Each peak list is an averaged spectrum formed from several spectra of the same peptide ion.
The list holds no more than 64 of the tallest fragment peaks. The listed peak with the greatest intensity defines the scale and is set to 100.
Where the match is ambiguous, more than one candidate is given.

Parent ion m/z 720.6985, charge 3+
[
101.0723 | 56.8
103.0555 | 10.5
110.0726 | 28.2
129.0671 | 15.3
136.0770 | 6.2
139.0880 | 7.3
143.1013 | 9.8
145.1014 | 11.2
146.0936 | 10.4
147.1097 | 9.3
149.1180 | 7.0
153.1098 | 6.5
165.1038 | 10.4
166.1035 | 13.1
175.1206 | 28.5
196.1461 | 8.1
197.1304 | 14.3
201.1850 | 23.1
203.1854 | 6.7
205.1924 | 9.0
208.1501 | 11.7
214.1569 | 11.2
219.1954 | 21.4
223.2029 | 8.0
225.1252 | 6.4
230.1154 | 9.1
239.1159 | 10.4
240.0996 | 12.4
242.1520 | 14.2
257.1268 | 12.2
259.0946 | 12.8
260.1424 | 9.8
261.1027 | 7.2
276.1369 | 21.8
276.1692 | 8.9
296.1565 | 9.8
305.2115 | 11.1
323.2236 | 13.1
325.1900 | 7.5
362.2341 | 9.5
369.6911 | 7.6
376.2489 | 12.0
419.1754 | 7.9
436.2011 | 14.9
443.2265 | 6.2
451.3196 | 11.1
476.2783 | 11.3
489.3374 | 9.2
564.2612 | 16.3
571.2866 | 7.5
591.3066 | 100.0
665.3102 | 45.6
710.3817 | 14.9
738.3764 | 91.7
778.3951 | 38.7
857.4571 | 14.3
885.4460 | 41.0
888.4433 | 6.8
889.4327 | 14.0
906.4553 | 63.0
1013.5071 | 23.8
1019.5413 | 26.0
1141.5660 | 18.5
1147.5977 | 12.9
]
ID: [+304.2054]-GNDFFQQIQLTQC[+57.0215]TR
Reliability: high
Modified residues: an iTRAQ 8-plex tag on the N-terminus and carbamidomethylation on C13; Elemental formula: C86[13C]7H146N27[15N]O29S; Calculated mass: 2159.0736 Da; Share of listed intensity explained: 66%; Protein's organism: Escherichia coli; Stretches of unproven order: none
Peaks accounted for: {"591.3066": "b3", "738.3764": "b4", "906.4553": "y7", "101.0723": "imm. Q", "665.3102": "y5", "885.4460": "b5", "778.3951": "y6", "175.1206": "y1", "1019.5413": "y8", "1013.5071": "b6", "276.1369": "int FQ", "1141.5660": "b7", "564.2612": "y4", "710.3817": "a4", "436.2011": "y3", "857.4571": "a5", "242.1520": "int QI", "889.4327": "y7-NH3", "1147.5977": "y9", "257.1268": "int QQ", "476.2783": "b2", "214.1569": "int QI-CO", "305.2115": "intact tag", "362.2341": "b1", "230.1154": "int TQ", "276.1692": "y2", "419.1754": "y3-NH3", "888.4433": "y7-H2O"}

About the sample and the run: Sample: Escherichia coli. Fragmentation mode: HCD.